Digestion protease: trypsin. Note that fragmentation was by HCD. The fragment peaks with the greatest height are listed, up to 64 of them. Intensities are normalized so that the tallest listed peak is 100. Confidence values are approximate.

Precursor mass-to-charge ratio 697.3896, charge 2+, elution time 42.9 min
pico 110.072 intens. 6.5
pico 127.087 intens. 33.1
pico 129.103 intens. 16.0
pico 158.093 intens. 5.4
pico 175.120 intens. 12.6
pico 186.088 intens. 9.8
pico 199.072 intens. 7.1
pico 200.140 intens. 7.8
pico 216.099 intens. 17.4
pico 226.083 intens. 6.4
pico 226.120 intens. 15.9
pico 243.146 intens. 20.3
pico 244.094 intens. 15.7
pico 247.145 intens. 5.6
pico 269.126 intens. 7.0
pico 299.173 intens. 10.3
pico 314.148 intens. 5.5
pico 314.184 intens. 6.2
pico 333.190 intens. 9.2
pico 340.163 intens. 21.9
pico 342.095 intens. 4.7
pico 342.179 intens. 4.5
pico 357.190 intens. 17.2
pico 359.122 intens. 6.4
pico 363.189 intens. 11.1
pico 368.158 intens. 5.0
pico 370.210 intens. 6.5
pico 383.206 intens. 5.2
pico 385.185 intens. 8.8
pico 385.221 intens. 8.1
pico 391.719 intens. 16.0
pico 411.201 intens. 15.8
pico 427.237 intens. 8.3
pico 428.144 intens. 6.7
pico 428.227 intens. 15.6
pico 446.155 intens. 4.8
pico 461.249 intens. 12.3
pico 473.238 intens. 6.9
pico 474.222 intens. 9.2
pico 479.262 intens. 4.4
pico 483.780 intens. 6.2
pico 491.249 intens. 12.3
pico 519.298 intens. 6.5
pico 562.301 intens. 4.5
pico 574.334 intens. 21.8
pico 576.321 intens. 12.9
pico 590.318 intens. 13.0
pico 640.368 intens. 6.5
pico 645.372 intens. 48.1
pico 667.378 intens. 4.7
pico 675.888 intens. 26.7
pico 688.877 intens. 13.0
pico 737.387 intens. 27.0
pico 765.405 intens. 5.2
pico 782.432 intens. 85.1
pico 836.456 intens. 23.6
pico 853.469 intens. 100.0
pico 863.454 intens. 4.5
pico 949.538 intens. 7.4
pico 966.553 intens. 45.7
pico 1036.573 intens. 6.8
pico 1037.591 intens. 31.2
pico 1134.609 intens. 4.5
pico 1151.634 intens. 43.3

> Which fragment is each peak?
{"y1": 175.12, "y3": 333.19, "y4": 461.25, "y5": 574.33, "y6": 645.37, "y7": 782.43, "y7^2": 391.72, "y8": 853.47, "y8^2": 427.24, "y9": 966.55, "y9^2": 483.78, "y10": 1037.59, "y10^2": 519.30, "y11": 1151.63, "y11^2": 576.32, "y12^2": 640.37, "b2": 243.15, "b3": 357.19, "b4": 428.23, "y1-NH3": 158.09, "y6-H2O^2": 314.18, "y7-NH3": 765.41, "y7-NH3^2": 383.21, "y11-NH3": 1134.61, "b2-NH3": 226.12, "b3-NH3": 340.16, "b4-NH3": 411.20, "prec-NH3^2": 688.88, "NA internal": 186.09, "QS internal": 216.10, "NAL internal": 299.17, "NALA internal": 370.21, "immonium H": 110.07}

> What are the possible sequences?
(+43.01)-AKNALAHALQSAR
Match confidence: confident